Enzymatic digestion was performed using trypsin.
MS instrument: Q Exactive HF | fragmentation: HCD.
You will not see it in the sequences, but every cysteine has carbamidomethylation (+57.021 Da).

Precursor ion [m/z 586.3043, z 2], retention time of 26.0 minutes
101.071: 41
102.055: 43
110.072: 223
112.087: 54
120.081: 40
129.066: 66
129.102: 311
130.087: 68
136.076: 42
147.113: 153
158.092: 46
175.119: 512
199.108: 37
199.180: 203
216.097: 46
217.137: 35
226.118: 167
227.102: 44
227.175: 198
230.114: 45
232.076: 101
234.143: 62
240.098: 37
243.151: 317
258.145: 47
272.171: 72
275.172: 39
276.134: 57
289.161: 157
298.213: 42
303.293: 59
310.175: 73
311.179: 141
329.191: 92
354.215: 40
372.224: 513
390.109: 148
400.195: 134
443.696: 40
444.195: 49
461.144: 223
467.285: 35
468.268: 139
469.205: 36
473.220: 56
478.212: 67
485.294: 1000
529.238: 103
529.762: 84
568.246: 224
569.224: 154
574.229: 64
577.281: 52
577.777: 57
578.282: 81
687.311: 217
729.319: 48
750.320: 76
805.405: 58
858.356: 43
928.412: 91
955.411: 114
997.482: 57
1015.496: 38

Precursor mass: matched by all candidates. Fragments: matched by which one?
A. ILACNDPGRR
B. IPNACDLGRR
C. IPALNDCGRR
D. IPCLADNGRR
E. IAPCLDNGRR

Answer A: ILACNDPGRR. The counts of b and y ions that match are 8 for A, 3 for B, 3 for C, 3 for D and 3 for E.

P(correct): 99%
Fragment ions: 112.087 (imm R-17); 158.092 (y1-17); 175.119 (y1); 199.180 (a2); 227.175 (b2); 298.213 (b3); 390.109 (internal-CND); 461.144 (internal-ACND); 467.285 (y4-18); 468.268 (y4-17); 473.220 (y8(2+)); 485.294 (y4); 529.762 (y9(2+)); 687.311 (b6); 928.412 (y8-17); 997.482 (b9)